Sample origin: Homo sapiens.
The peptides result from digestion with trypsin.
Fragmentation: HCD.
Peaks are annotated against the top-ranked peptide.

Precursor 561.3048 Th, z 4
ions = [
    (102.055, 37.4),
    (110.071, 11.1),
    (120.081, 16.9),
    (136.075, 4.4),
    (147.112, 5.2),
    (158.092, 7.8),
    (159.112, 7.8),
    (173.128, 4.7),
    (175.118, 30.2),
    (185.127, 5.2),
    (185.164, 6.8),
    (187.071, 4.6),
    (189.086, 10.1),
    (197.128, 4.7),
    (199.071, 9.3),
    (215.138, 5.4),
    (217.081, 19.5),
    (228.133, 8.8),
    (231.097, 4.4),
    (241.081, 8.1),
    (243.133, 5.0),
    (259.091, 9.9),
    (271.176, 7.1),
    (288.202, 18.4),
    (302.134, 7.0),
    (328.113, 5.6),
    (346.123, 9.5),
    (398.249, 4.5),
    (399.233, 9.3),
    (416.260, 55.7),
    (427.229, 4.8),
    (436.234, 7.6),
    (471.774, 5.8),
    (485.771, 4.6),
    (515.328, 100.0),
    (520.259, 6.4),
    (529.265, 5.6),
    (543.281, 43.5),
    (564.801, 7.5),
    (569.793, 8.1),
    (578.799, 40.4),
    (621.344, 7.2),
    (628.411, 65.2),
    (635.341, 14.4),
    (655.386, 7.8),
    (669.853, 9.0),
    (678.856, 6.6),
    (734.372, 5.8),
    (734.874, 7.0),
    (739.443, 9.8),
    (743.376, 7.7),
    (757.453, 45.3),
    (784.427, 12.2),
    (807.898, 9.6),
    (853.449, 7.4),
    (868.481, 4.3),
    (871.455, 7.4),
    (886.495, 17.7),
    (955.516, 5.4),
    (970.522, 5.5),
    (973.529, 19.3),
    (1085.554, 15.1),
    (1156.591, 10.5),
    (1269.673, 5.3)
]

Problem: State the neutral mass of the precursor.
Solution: It comes to 2241.190 Da, via (m/z − 1.00728) × 4.

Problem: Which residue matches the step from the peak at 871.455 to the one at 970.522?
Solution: It works out to 99.067, which fits valine (V) (residue mass 99.068).

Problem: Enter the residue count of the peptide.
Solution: Residues: 19.

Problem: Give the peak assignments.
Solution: 515.33 is y4, 628.41 is y5, 416.26 is y3, 757.45 is y6, 543.28 is b9 2+, 578.80 is b10 2+, 102.06 is E immonium, 175.12 is y1, 217.08 is int(ES), 973.53 is y8, 288.20 is y2, 886.50 is y7, 1085.55 is b9, 635.34 is b11 2+, 784.43 is b6, 1156.59 is b10, 189.09 is int(ES-CO), 259.09 is int(EE), 739.44 is y6-H2O, 807.90 is b14 2+, 346.12 is int(EES), 399.23 is y3-NH3, 199.07 is int(ES-H2O), 669.85 is b12-H2O 2+, 228.13 is int(VQ), 569.79 is b10-H2O 2+, 241.08 is int(EE-H2O), 655.39 is b5, 158.09 is y1-NH3, 743.38 is b13 2+, 436.23 is b7 2+, 853.45 is b7-H2O, 871.46 is b7, 271.18 is y2-NH3, 302.13 is int(SVD), 734.87 is b13-H2O 2+ M+1, 678.86 is b12 2+, 734.37 is b13-H2O 2+, 328.11 is int(EES-H2O), 970.52 is b8, 215.14 is int(LE-CO), 955.52 is y8-H2O, 1269.67 is b11, 185.13 is int(AL), 243.13 is int(LE), 427.23 is b7-H2O 2+, 187.07 is int(DA), 485.77 is b8 2+, 398.25 is y3-H2O, 231.10 is int(EE-CO), 868.48 is y7-H2O

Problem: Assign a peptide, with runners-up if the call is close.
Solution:
1. KRQLEESVDALSEELVQLR (secure)

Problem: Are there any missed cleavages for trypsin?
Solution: 2, after K1 and R2.

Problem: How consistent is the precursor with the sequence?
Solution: Calculated m/z: 561.3064; error: -2.8 ppm.

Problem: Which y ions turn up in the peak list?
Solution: y1, y2, y3, y4, y5, y6, y7 and y8.

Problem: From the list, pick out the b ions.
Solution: b5, b6, b7, b8, b9, b10, b11, b12, b13 and b14.